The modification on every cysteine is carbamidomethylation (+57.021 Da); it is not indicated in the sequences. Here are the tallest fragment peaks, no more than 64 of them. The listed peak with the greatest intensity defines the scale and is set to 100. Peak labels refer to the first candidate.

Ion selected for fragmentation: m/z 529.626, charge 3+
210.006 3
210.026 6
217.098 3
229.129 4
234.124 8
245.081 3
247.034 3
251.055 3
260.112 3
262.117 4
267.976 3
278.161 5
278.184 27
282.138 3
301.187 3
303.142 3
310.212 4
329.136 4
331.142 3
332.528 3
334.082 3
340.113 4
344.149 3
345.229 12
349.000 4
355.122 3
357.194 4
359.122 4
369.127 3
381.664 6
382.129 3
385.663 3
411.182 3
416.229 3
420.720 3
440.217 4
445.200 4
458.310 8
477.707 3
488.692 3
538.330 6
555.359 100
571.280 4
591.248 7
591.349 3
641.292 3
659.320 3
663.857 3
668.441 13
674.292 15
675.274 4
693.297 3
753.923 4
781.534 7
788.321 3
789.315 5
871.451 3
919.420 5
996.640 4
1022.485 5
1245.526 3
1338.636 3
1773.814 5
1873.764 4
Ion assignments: y5 (555.36), y5(2+) (278.18), b6-H2O (674.29), y6 (668.44), y3 (345.23), a2 (234.12), y4 (458.31), b5 (591.25), y7 (781.53), y5-NH3 (538.33), b7-NH3 (789.32), b8 (919.42), internal PIV (310.21), y2-NH3 (229.13), b2 (262.12), y9 (996.64), b6-NH3 (675.27), b7-H2O (788.32), b3-H2O (331.14)
First choice: NFSNQTNILPIVAR
Probability: 0.99
Modifications: none | Chemical formula: C70H115N21O21 | Share of listed intensity explained: 61% | Backbone bonds with an ion: 7 of 13 | Species: Saccharomyces cerevisiae | Order not fixed by the main ion series: N1-F2, S3-Q5, T6-N7, V12-R14

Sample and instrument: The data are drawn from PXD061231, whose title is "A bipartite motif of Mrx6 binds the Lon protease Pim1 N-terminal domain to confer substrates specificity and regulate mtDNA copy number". Taxonomy: Saccharomyces cerevisiae. Sample details: material: mitochondria. Proteins were subjected to digestion with trypsin. Acquisition was done on impact II. Fragments with a clear isotope pattern were recalculated as singly charged ions.